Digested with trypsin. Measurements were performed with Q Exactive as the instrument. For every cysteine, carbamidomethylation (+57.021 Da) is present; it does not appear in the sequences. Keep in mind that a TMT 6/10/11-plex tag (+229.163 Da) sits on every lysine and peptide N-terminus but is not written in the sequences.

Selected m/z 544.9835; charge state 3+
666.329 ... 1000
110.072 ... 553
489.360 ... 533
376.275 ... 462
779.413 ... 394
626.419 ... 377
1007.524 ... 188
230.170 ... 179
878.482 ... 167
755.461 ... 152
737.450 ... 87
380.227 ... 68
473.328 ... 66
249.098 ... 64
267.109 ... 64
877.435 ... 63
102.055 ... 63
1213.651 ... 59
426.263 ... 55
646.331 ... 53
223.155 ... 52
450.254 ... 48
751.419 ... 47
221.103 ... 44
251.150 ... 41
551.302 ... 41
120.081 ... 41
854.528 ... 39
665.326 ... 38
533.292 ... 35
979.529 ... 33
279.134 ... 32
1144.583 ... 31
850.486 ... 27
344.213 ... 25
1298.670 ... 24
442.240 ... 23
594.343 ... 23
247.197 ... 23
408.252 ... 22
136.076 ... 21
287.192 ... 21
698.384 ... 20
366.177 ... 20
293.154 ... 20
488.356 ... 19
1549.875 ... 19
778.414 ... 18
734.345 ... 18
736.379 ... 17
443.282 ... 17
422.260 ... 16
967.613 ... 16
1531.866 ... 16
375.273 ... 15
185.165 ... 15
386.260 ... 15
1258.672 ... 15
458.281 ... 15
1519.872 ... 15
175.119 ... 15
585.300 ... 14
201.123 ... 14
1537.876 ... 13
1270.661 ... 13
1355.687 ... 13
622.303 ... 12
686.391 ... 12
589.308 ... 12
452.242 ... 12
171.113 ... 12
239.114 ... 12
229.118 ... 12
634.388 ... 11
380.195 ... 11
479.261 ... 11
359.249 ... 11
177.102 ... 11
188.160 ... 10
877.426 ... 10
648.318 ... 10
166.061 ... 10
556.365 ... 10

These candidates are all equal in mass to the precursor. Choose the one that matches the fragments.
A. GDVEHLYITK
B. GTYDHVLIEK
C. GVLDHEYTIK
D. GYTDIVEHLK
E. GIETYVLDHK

The answer is D. Matched ions (b and y): 2 for A, 5 for B, 6 for C, 14 for D and 2 for E.

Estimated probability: 0.99
Fragment assignments: immonium E = 102.055 | immonium H = 110.072 | immonium Y = 136.076 | internal DI-CO = 201.123 | internal HL-CO = 223.155 | internal DI = 229.118 | tag ion = 230.170 | internal EH-CO = 239.114 | internal EH-H2O = 249.098 | internal HL = 251.150 | internal EH = 267.109 | b1 = 287.192 | y1-NH3 = 359.249 | internal VEH = 366.177 | y1 = 376.275 | internal EHL = 380.195 | a2 = 422.260 | b2 = 450.254 | internal IVEH = 479.261 | y2 = 489.360 | b3-H2O = 533.292 | b3 = 551.302 | y3 = 626.419 | b4-H2O = 648.318 | b4 = 666.329 | y4-H2O = 737.450 | a5 = 751.419 | y4 = 755.461 | b5 = 779.413 | a6 = 850.486 | y5 = 854.528 | b6 = 878.482 | y6 = 967.613 | a7 = 979.529 | b7 = 1007.524 | b8 = 1144.583